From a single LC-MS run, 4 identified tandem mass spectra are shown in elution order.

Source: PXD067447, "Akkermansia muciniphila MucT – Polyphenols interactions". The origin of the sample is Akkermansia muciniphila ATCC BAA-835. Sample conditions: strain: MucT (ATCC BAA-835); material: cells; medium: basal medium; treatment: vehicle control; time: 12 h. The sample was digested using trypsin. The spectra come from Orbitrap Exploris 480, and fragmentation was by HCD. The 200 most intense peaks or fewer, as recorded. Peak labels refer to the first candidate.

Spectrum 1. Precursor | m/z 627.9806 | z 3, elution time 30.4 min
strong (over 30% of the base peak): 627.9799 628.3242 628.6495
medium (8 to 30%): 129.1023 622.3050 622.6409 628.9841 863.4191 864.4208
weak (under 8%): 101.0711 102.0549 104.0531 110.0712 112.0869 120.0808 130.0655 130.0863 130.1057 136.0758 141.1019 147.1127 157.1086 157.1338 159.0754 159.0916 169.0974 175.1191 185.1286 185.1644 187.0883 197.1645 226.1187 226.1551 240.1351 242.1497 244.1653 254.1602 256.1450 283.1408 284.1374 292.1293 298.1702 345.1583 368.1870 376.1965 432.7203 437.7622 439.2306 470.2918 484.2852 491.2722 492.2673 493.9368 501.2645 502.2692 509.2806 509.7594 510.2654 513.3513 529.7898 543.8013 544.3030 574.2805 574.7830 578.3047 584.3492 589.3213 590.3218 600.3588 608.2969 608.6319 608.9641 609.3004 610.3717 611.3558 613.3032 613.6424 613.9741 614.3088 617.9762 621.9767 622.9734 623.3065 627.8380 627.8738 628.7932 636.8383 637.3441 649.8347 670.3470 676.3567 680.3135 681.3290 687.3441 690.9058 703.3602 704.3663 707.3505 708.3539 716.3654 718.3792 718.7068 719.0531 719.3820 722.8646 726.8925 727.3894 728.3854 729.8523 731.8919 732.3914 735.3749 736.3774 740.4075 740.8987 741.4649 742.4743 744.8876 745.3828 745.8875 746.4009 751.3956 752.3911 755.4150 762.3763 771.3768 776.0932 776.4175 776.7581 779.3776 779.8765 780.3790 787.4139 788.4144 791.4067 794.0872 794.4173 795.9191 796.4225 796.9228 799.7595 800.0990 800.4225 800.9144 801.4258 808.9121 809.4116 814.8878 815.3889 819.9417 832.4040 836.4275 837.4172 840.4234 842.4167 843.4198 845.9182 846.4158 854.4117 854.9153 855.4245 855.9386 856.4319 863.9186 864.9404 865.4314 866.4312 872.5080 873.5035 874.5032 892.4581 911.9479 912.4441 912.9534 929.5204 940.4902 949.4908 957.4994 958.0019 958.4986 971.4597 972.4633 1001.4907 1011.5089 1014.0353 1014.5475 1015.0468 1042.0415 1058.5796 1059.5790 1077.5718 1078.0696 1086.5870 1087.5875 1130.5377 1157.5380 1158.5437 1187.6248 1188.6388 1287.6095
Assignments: 175.1191 y1 +R; 439.2306 y3 +YT; 298.1702 y4²⁺ +R; 509.7594 y7²⁺ +FFE; 574.2805 y8²⁺ +E; 779.3776 y12²⁺; 814.8878 y13²⁺ +A; 863.4191 y14²⁺ +P; 254.1602 b2 +RP; 509.2806 b5 +APS; 735.3749 b7 +PE; 368.1870 b7²⁺; 432.7203 b8²⁺ +E; 1011.5089 b9 +F; 1158.5437 b10 +F; 1287.6095 b11 +E; 854.4117 b14²⁺ +RYT; 157.1086 y1-H2O; 578.3047 y4-NH3; 707.3505 y5-NH3; 1001.4907 y7-NH3; 1130.5377 y8-NH3; 491.2722 b5-H2O; 589.3213 b6-NH3; 846.4158 b8-H2O; 621.9767 parent-H2O³⁺; 622.3050 parent-NH3³⁺; 627.9799 parent³⁺; 102.0549 imm E; 112.0869 imm R-NH3; 120.0808 imm F; 136.0758 imm Y; 510.2654 y7²⁺ M+1; 574.7830 y8²⁺ M+1; 622.6409 parent-NH3³⁺ M+1; 622.9734 parent-NH3³⁺ M+2; 623.3065 parent-NH3³⁺ M+3; 708.3539 y5-NH3 M+1; 736.3774 b7 M+1; 779.8765 y12²⁺ M+1; 780.3790 y12²⁺ M+2; 815.3889 y13²⁺ M+1; 854.9153 b14²⁺ M+1; 855.4245 b14²⁺ M+2; 863.9186 y14²⁺ M+1; 864.4208 y14²⁺ M+2
Peptide matches:
1) RPAPSPEEFFERYTR, probability 0.99
Likely also present: LAGNKIGKEGNLQEWMIDRIPK (4+, m/z 628.35): 147.1127 y1; 185.1286 b2; 242.1497 b3; 244.1653 y2; 484.2852 b5; 513.3513 y4; 741.4649 y6; 872.5080 y7; 1058.5796 y8; 1187.6248 y9

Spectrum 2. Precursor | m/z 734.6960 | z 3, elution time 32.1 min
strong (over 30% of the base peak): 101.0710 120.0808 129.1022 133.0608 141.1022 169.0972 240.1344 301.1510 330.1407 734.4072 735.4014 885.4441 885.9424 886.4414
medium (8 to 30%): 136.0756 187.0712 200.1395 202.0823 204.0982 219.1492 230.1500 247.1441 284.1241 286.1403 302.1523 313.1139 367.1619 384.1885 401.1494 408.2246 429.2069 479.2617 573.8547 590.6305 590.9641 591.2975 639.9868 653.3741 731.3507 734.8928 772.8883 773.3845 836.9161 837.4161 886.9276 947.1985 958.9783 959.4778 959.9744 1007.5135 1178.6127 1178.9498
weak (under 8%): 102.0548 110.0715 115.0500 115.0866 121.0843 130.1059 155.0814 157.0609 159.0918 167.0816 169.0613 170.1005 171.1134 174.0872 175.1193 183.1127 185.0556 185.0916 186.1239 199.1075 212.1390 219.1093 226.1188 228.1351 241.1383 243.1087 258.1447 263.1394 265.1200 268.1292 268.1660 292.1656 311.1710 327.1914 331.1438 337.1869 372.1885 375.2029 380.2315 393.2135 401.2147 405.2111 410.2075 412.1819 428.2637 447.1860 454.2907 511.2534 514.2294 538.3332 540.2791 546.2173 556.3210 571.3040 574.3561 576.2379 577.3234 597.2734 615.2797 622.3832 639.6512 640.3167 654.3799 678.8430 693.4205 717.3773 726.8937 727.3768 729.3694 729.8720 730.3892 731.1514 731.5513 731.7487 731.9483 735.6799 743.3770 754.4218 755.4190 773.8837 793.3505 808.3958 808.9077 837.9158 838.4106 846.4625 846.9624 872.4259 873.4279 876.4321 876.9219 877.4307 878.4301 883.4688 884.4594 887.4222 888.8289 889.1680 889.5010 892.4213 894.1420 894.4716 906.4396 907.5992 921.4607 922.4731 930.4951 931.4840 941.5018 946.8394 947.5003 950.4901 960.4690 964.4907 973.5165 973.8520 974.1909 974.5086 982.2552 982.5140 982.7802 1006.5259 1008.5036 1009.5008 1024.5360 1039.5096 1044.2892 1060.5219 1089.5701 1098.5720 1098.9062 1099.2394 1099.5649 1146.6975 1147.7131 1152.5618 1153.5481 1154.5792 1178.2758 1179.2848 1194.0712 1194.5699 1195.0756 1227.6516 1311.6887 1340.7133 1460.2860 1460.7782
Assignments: 175.1193 y1 +R; 571.3040 y5; 678.8430 y11²⁺; 729.3694 y12²⁺ +T; 772.8883 y13²⁺ +S; 808.3958 y14²⁺ +A; 836.9161 y15²⁺ +G; 885.4441 y16²⁺ +P; 958.9783 y17²⁺ +F; 639.6512 y17³⁺; 1008.5036 y18²⁺ +V; 187.0712 b2 +EG; 286.1403 b3 +V; 876.4321 y16-H2O²⁺; 876.9219 y16-NH3²⁺; 169.0613 b2-H2O; 268.1292 b3-H2O; 102.0548 a1; 258.1447 a3; 226.1188 internal-PGA; 302.1523 internal-FPG; 101.0710 imm Q; 120.0808 imm F; 159.0918 imm W; 121.0843 imm F M+1; 639.9868 y17³⁺ M+1; 640.3167 y17³⁺ M+2; 729.8720 y12²⁺ M+1; 773.3845 y13²⁺ M+1; 773.8837 y13²⁺ M+2; 837.4161 y15²⁺ M+1; 837.9158 y15²⁺ M+2; 838.4106 y15²⁺ M+3; 877.4307 y16-NH3²⁺ M+1; 885.9424 y16²⁺ M+1; 886.4414 y16²⁺ M+2; 959.4778 y17²⁺ M+1; 959.9744 y17²⁺ M+2; 960.4690 y17²⁺ M+3
Peptide matches:
1) EGVFPGASTSWEQVRPAMPR, probability 0.90

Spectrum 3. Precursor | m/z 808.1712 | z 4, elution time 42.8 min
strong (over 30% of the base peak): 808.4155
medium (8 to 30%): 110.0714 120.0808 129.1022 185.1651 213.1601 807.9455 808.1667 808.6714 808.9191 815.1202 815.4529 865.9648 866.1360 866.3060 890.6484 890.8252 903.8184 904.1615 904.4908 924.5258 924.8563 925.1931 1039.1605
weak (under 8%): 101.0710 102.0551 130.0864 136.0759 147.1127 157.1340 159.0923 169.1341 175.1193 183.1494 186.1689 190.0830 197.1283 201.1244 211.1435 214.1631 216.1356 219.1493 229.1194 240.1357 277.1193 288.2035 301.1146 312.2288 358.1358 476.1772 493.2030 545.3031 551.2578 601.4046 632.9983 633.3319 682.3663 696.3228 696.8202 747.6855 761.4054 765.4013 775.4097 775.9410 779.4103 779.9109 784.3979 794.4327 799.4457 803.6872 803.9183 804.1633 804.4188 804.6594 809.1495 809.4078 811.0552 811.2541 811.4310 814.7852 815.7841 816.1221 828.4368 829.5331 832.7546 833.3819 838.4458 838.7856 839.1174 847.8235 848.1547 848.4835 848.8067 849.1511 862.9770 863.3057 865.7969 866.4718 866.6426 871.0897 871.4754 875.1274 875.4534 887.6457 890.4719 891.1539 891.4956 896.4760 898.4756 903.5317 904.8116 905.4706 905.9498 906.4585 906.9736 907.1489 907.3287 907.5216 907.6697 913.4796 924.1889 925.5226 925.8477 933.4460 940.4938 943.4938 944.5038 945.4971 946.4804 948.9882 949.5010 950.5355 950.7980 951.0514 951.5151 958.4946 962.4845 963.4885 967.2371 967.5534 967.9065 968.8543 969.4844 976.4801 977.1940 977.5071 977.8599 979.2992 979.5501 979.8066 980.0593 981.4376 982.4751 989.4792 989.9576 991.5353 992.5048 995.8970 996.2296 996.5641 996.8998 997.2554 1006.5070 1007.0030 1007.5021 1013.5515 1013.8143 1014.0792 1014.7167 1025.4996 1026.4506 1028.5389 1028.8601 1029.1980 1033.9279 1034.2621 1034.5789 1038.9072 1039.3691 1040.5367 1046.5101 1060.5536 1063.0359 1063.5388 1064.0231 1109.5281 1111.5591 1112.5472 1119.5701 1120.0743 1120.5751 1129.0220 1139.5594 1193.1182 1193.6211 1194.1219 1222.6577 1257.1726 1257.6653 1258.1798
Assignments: 147.1127 y1 +K; 545.3031 y5; 682.3663 y6 +H; 1040.5367 y9 +TKE; 948.9882 y15²⁺; 632.9983 y15³⁺; 1006.5070 y16²⁺ +D; 1063.0359 y17²⁺ +I; 1119.5701 y18²⁺ +L; 1193.1182 y19²⁺ +F; 1257.1726 y20²⁺ +K; 838.4458 y20³⁺; 871.4754 y21³⁺ +V; 903.8184 y22³⁺ +P; 977.1940 y24³⁺ +GY; 779.4103 y26⁴⁺ +GQ; 301.1146 b3 +DGQ; 358.1358 b4 +G; 129.1022 y1-H2O; 130.0864 y1-NH3; 201.1244 y2-NH3; 229.1194 y4-NH3²⁺; 803.9183 parent-NH3⁴⁺; 808.1667 parent⁴⁺; 101.0710 imm Q; 102.0551 imm E; 110.0714 imm H; 120.0808 imm F; 136.0759 imm Y; 633.3319 y15³⁺ M+1; 804.1633 parent-NH3⁴⁺ M+1; 804.4188 parent-NH3⁴⁺ M+2; 838.7856 y20³⁺ M+1; 839.1174 y20³⁺ M+2; 1007.0030 y16²⁺ M+1; 1007.5021 y16²⁺ M+2; 1063.5388 y17²⁺ M+1; 1120.0743 y18²⁺ M+1; 1120.5751 y18²⁺ M+2; 1193.6211 y19²⁺ M+1; 1194.1219 y19²⁺ M+2; 1257.6653 y20²⁺ M+1
Peptide matches:
1) DGQGYPVKFLIDYVRFYQTKEHAQQAK, probability 0.90

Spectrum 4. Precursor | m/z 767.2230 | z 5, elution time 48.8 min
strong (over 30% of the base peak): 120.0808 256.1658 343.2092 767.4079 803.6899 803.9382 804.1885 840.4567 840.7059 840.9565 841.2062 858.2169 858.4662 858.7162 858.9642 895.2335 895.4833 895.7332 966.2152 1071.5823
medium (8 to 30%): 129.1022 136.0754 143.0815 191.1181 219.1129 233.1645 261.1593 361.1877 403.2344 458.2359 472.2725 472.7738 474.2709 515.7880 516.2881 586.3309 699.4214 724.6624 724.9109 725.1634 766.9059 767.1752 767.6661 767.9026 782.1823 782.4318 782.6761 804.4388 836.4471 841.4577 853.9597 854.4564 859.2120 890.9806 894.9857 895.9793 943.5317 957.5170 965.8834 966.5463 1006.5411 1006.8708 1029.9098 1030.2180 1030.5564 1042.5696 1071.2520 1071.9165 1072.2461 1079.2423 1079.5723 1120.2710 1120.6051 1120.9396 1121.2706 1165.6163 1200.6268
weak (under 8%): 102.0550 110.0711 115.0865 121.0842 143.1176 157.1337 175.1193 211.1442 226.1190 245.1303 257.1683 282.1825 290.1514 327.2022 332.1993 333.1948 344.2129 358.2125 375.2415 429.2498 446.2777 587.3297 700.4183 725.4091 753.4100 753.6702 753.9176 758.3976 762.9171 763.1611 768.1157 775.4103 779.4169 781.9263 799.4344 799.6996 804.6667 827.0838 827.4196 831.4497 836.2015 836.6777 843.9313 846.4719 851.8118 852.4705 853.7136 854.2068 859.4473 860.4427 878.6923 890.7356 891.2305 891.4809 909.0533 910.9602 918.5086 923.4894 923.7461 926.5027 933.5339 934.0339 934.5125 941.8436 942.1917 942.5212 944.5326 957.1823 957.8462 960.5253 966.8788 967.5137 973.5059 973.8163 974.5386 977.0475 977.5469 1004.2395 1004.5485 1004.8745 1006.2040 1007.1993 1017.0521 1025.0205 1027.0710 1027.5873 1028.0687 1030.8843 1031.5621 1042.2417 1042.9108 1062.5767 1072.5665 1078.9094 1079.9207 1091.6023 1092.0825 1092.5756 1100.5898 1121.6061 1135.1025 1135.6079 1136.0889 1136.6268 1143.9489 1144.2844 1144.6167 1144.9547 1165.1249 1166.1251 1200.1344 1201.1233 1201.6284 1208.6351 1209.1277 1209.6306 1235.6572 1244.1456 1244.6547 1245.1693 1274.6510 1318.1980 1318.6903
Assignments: 175.1193 y1 +R; 343.2092 y3 +PA; 458.2359 y4 +D; 586.3309 y5 +K; 699.4214 y6 +L; 943.5317 y8 +PF; 472.2725 y8²⁺; 515.7880 y9²⁺ +S; 1017.0521 y18²⁺; 782.4318 y21³⁺ +QLA; 933.5339 y25³⁺; 965.8834 y26³⁺ +P; 1042.2417 y28³⁺ +ND; 1071.2520 y29³⁺ +S; 1120.2710 y30³⁺ +F; 1143.9489 y31³⁺ +A; 143.0815 b2 +AA; 256.1658 b3 +I; 403.2344 b4 +F; 474.2709 b5 +A; 926.5027 y8-NH3; 1100.5898 y20-NH3²⁺; 799.4344 b15-H2O²⁺; 115.0865 a2; 375.2415 a4; 446.2777 a5; 332.1993 internal-AIF; 358.2125 internal-PFL; 102.0550 imm E; 120.0808 imm F; 121.0842 imm F M+1; 257.1683 b3 M+1; 344.2129 y3 M+1; 472.7738 y8²⁺ M+1; 516.2881 y9²⁺ M+1; 587.3297 y5 M+1; 700.4183 y6 M+1; 944.5326 y8 M+1; 966.2152 y26³⁺ M+1; 966.5463 y26³⁺ M+2; 966.8788 y26³⁺ M+3; 1042.5696 y28³⁺ M+1; 1042.9108 y28³⁺ M+2; 1071.5823 y29³⁺ M+1; 1071.9165 y29³⁺ M+2; 1072.2461 y29³⁺ M+3; 1120.6051 y30³⁺ M+1; 1120.9396 y30³⁺ M+2; 1121.2706 y30³⁺ M+3; 1144.2844 y31³⁺ M+1; 1144.6167 y31³⁺ M+2; 1144.9547 y31³⁺ M+3
Peptide matches:
1) AAIFAFSNDPVVVRQLALARDVTAFESPFLKDPAR, probability 0.90